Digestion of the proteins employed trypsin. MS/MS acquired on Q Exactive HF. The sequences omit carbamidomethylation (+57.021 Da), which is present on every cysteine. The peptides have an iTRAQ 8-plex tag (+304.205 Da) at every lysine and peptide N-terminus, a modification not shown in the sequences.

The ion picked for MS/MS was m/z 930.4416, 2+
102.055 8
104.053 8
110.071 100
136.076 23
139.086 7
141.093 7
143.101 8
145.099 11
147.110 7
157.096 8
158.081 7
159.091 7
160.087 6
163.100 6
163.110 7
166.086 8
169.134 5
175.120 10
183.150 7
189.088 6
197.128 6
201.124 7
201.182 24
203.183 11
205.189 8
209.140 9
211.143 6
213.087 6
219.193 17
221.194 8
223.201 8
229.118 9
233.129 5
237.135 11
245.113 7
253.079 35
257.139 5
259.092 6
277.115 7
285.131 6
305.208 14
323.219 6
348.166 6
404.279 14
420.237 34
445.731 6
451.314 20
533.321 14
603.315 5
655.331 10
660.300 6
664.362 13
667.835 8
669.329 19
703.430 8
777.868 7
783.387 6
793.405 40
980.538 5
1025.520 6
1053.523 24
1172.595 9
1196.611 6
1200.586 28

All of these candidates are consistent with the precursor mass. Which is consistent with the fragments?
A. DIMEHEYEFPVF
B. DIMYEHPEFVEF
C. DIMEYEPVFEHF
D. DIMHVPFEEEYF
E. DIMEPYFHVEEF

Option E. Count the b and y ions that match: 5 for A, 5 for B, 5 for C, 4 for D and 10 for E.

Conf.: very strong, 99%
Peak labels: y1 (166.086), y5 (660.300), b1 (420.237), b2 (533.321), b3 (664.362), b4 (793.405), b6 (1053.523), b7 (1200.586), b8(2+) (669.329), b10(2+) (783.387), y2-H2O (277.115), a6 (1025.520), a7 (1172.595), internal-VE-CO (201.124), internal-HV-CO (209.140), internal-VE (229.118), internal-HV (237.135), internal-EE (259.092), Imm-E (102.055), Imm-M (104.053), Imm-H (110.071), Imm-Y (136.076)